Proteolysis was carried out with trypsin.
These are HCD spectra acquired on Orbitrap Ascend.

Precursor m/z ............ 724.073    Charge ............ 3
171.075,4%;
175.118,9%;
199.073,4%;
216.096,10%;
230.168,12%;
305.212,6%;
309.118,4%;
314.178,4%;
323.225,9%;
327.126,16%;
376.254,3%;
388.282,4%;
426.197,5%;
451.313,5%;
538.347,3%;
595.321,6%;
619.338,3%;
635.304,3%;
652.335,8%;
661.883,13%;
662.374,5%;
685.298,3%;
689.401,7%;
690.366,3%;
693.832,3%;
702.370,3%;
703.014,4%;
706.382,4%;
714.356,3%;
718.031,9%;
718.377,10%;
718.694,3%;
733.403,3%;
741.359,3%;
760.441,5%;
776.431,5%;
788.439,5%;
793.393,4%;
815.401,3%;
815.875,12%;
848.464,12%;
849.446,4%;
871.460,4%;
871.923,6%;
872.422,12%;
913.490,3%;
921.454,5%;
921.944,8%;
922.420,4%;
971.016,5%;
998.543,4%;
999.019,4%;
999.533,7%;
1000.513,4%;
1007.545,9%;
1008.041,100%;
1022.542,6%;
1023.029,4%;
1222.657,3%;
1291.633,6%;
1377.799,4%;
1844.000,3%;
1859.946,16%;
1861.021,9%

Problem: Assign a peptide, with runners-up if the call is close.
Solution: (+304.21)-ANESSPK(+304.21)PVGPPPER
Certainty: 0.99

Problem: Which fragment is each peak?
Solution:
- y1, 175.12
- y5, 595.32
- y6, 652.34
- y8, 848.46
- y10, 1377.80
- y10²⁺, 689.40
- y12²⁺, 776.43
- b1, 376.25
- b3, 619.34
- b4, 706.38
- b5, 793.39
- b7²⁺, 661.88
- b10²⁺, 788.44
- b14²⁺, 998.54
- y6-NH3, 635.30
- y7-H2O, 733.40
- b6-H2O, 872.42
- tag ion, 305.21